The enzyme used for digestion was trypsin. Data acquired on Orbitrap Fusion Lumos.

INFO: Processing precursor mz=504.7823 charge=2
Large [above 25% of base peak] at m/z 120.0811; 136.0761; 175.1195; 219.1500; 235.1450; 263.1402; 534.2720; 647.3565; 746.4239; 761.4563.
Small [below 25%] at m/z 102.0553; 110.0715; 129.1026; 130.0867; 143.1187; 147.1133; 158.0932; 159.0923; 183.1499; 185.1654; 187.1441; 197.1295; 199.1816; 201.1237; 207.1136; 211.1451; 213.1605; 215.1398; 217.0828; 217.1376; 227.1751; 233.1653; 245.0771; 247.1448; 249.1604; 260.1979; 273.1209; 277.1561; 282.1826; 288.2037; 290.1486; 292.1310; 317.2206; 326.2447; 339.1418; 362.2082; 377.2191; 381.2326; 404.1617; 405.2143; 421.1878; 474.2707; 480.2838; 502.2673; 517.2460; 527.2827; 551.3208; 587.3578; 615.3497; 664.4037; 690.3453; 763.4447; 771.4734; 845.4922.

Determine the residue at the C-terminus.
R, arginine.

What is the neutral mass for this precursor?
1007.550 Da, i.e. (m/z − 1.00728) × 2.

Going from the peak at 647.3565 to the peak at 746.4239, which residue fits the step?
The interval measures 99.0674 and matches valine (V), residue mass 99.0684.

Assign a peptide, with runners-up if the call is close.
YVVILMDR (99%)

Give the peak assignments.
136.08 (immonium Y), 158.09 (y1-NH3), 175.12 (y1), 185.17 (int VI-CO), 199.18 (int IL-CO), 213.16 (int VI), 227.18 (int IL), 235.15 (a2), 263.14 (b2), 273.12 (y2-NH3), 290.15 (y2), 326.24 (int VIL), 362.21 (b3), 404.16 (y3-NH3), 421.19 (y3), 517.25 (y4-NH3), 534.27 (y4), 647.36 (y5), 746.42 (y6), 845.49 (y7)